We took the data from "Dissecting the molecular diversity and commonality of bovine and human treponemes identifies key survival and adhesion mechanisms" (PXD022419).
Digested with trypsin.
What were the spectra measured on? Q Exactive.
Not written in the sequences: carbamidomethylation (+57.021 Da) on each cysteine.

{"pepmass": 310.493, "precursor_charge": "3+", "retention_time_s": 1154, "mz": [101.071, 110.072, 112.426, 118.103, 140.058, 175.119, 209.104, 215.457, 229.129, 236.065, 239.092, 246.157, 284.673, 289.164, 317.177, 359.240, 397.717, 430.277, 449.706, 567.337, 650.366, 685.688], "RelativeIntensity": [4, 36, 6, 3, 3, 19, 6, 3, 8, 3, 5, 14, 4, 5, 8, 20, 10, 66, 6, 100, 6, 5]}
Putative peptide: AGSM(+15.99)HAIAR
Estimated probability: 99%
Close rivals: none close
Modified residues: oxidation on M4 | Elemental formula: C37H64N14O12S | Theoretical neutral mass: 928.4549 Da | Share of listed intensity explained: 80% | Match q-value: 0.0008 | Protein match: Na+/H+ antiporter NhaC (TPE_1010, S6A3F2) | Observed mass: 928.457 Da | Order taken from the database: A1-M4
Fragment ions:
* 101.071 = a2+
* 110.072 = immonium H
* 175.119 = y1+
* 209.104 = int HA
* 229.129 = y2-NH3+
* 246.157 = y2+
* 359.240 = y3+
* 430.277 = y4+
* 567.337 = y5+